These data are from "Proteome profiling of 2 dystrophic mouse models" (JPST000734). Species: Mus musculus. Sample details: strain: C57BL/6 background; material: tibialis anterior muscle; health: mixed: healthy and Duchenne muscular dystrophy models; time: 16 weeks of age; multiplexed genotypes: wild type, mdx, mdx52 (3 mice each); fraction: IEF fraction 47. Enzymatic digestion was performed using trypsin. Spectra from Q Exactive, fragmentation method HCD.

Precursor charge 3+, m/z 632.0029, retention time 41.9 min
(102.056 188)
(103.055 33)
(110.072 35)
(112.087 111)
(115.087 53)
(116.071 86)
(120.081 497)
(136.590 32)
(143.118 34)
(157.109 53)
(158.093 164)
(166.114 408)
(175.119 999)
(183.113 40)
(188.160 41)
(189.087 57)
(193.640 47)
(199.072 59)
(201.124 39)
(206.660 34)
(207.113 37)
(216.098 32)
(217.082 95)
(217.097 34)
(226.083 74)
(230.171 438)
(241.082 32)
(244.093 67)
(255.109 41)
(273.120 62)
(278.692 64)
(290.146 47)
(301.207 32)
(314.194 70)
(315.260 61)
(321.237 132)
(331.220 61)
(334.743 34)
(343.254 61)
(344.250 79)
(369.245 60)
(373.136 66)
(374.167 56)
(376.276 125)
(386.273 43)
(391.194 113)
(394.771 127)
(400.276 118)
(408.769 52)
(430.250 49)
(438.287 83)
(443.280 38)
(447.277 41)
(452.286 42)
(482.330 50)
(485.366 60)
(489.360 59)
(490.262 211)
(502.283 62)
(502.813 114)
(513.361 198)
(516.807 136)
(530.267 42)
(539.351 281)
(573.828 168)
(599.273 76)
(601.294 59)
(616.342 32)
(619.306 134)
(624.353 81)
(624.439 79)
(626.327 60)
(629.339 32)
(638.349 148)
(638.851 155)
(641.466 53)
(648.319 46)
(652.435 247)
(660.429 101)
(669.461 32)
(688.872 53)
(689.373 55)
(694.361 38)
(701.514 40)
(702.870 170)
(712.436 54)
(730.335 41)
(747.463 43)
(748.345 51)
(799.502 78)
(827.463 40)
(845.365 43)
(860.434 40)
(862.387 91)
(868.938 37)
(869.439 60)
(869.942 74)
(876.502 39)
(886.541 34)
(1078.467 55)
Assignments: {"y1": 175.119, "y2": 290.146, "y3": 391.194, "y4": 490.262, "y5": 619.306, "y6": 748.345, "y7": 862.387, "y9": 1078.467, "b1": 386.273, "b1²⁺": 193.640, "b3²⁺": 278.692, "b4": 669.461, "b5²⁺": 408.769, "b6²⁺": 452.286, "b7²⁺": 516.807, "b8²⁺": 573.828, "b9²⁺": 638.349, "b10²⁺": 702.870, "b13²⁺": 860.434, "y1-H2O": 157.109, "y1-NH3": 158.093, "y2-NH3": 273.120, "y3-NH3": 374.167, "y5-H2O": 601.294, "y6-H2O": 730.335, "y7-NH3": 845.365, "b2-NH3": 482.330, "b3-NH3": 539.351, "b4-NH3": 652.435, "b5-NH3": 799.502, "b6-NH3": 886.541, "b6-H2O²⁺": 443.280, "b9-H2O²⁺": 629.339, "b10-NH3²⁺": 694.361, "a4": 641.466, "parent-NH3³⁺": 626.327, "internal-VT-H2O": 183.113, "internal-SE-CO": 189.087, "internal-SE-H2O": 199.072, "internal-VT": 201.124, "internal-EN-CO": 216.098, "internal-SE": 217.082, "internal-EN-H2O": 226.083, "internal-EN": 244.093, "internal-ENE": 373.136, "Imm-E": 102.056, "Imm-R-NH3": 112.087, "Imm-F": 120.081, "whole tag": 230.171, "b9²⁺ 13C": 638.851}
Assignment: (tmt)-RIGIFSENEEVTDR
Match confidence: very high
Modified residues: a TMT 6/10/11-plex tag on the N-terminus; Calculated monoisotopic mass: 1892.9795 Da; Precursor error: +3.9 ppm; Intensity explained: 63%; Backbone bonds with an ion: 12 of 13; Protein match: Sarcoplasmic/endoplasmic reticulum calcium ATPase 1 (Atp2a1, Q8R429); Position in protein: 638-651; Protein's organism: Mus musculus